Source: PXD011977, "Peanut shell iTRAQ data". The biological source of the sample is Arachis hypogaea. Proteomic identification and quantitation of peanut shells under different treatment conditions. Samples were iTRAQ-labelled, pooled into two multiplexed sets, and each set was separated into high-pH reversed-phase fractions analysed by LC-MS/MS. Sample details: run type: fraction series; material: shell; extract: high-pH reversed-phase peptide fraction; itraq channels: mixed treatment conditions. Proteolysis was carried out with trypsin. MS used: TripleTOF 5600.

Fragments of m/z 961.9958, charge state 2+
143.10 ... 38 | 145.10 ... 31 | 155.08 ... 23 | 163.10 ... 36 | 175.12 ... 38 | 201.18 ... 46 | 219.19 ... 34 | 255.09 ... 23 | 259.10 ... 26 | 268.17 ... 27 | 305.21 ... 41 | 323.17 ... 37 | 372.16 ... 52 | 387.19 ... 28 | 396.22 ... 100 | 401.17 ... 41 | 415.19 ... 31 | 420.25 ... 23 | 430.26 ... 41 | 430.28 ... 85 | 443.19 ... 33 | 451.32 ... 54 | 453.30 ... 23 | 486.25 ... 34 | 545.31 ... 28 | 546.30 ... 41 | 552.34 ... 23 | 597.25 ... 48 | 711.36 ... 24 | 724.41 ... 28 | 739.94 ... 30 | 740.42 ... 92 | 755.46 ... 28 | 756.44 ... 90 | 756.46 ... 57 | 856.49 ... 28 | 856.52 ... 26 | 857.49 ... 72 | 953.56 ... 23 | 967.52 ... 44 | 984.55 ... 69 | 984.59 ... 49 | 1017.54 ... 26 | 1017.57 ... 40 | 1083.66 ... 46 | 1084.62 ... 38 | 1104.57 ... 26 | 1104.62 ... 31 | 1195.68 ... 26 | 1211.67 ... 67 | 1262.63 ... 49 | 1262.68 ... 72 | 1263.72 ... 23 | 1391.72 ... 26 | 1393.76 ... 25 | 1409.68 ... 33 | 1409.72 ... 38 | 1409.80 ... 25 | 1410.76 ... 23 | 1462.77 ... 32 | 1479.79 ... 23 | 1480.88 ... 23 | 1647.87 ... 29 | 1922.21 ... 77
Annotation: 1262.68 y10 | 756.46 y4 | 451.32 y1 | 401.17 b4 | 1017.57 y7 | 1409.72 y11 | 1104.62 y8 | 1391.72 y11-H2O
Sequences that fit:
#1 VEDGIFGTSGGFGFTK[+304.2054] | 0.90
PTMs: an iTRAQ 8-plex tag on K16 | Elemental formula: C81[13C]7H131N20[15N]O27 | Precursor error: +2.2 ppm | Bonds covered: 7 of 15 | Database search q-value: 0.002